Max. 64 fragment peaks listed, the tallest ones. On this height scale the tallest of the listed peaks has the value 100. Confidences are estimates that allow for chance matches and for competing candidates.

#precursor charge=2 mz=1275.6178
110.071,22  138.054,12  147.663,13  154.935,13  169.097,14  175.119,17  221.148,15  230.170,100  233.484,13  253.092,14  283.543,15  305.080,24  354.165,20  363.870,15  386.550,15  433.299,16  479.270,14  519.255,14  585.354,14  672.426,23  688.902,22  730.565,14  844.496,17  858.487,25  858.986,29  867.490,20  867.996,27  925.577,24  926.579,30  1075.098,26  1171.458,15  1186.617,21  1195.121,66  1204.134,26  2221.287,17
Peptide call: [Acetyl]-M[Oxidation]DLFGDLPEPERS[Phospho]PRPAAGK[TMT6plex]
Posterior probability: 0.90
Mods: acetylation on the N-terminus, oxidation on M1, phosphorylation on S13 and a TMT 6/10/11-plex tag on K20
Elemental formula: C105[13C]4H174N28[15N]O37PS
Error: +0.9 ppm
Share of listed intensity explained: 36%
Backbone bonds with an ion: 4 of 19
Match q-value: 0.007
Source protein: Integrin-linked kinase-associated serine/threonine phosphatase 2C (ILKAP, Q9H0C8)
Location: 1-20
Taxon: Homo sapiens
Observed mass: 2549.221 Da
Residues whose order the peaks leave open: M1-D2, L3-S13, P14-R15, P16-A18, G19-K20
Fragment matches:
110.071,22[unknown]  138.054,12[unknown]  147.663,13[unknown]  154.935,13[unknown]  169.097,14[unknown]  175.119,17[unknown]  221.148,15[unknown]  230.170,100[tag ion]  233.484,13[unknown]  253.092,14[unknown]  283.543,15[unknown]  305.080,24[b2]  354.165,20[b3-CH4SO]  363.870,15[unknown]  386.550,15[unknown]  433.299,16[y2]  479.270,14[unknown]  519.255,14[unknown]  585.354,14[unknown]  672.426,23[y5]  688.902,22[y11-H3PO4^2+]  730.565,14[unknown]  844.496,17[unknown]  858.487,25[y14-H3PO4^2+]  858.986,29[y14-H3PO4^2+ M+1]  867.490,20[unknown]  867.996,27[unknown]  925.577,24[y7]  926.579,30[unknown]  1075.098,26[unknown]  1171.458,15[unknown]  1186.617,21[unknown]  1195.121,66[unknown]  1204.134,26[unknown]  2221.287,17[unknown]

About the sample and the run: Sample organism: Homo sapiens. Recorded for this sample: material: biliary tract cancer cells; strain: KKU-100; time: 15 min; extract: Fe(III)-IMAC phosphopeptide enrichment. The sample was digested using trypsin. Instrument: Q Exactive.